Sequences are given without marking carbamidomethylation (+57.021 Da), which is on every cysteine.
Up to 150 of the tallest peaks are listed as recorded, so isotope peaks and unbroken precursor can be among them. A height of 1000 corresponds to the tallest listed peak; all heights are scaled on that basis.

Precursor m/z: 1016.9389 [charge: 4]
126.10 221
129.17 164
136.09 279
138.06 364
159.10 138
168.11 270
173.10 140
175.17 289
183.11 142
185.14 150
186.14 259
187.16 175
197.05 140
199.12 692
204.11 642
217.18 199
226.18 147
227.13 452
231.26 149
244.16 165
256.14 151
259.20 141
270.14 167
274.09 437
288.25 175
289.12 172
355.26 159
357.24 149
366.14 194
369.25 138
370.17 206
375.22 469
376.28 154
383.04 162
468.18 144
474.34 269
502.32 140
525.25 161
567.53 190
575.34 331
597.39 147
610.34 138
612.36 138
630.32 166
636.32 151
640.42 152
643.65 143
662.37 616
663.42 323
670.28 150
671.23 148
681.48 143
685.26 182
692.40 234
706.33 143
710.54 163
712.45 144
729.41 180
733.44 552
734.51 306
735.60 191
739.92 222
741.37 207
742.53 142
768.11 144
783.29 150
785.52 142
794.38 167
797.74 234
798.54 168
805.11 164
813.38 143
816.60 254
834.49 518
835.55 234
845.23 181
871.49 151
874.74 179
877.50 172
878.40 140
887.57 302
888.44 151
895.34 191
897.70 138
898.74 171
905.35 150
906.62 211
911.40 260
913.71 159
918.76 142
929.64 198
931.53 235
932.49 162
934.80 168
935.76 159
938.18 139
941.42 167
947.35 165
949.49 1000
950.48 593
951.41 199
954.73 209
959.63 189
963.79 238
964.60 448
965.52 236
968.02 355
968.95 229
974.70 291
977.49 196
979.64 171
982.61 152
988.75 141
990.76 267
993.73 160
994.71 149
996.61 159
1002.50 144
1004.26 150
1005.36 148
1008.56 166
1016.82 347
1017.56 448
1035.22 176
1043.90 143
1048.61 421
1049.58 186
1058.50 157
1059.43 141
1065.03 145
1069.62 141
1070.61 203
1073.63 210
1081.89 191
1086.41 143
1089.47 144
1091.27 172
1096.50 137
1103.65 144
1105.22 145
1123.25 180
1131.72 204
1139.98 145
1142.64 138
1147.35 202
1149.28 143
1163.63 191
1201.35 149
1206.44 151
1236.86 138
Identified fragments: 175.17 -> y1 | 288.25 -> y2 | 375.22 -> y3 | 474.34 -> y4 | 575.34 -> y5 | 662.37 -> y6 | 733.44 -> y7 | 834.49 -> y8 | 949.49 -> y9 | 1048.61 -> y10 | 1163.63 -> y11 | 887.57 -> y17^2+ | 227.13 -> b2 | 729.41 -> b7 | 1089.47 -> b10 | 357.24 -> y3-H2O | 931.53 -> y9-H2O | 199.12 -> a2 | 376.28 -> y3 isotope | 663.42 -> y6 isotope | 734.51 -> y7 isotope | 835.55 -> y8 isotope | 950.48 -> y9 isotope | 1049.58 -> y10 isotope
Potential peptides:
1. LLSNSVDAECEGGST(ph)PRPPEDALS(ph)GDSDVDTASTVSLR (confidence 15%)
2. LLSNS(ph)VDAECEGGST(ph)PRPPEDALSGDSDVDTASTVSLR (confidence 10%)
3. LLSNSVDAECEGGS(ph)T(ph)PRPPEDALSGDSDVDTASTVSLR (confidence 10%)
4. LLSNSVDAECEGGST(ph)PRPPEDALSGDS(ph)DVDTASTVSLR (confidence 10%)
Localization is not certain.
Measured neutral mass: 4063.726 Da

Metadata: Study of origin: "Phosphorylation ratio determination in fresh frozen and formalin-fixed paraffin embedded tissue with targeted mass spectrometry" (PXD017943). This sample is of Homo sapiens origin. For these measurements the instrument was Orbitrap Fusion Lumos. Low-resolution MS/MS; allow 0.5 m/z on fragment masses.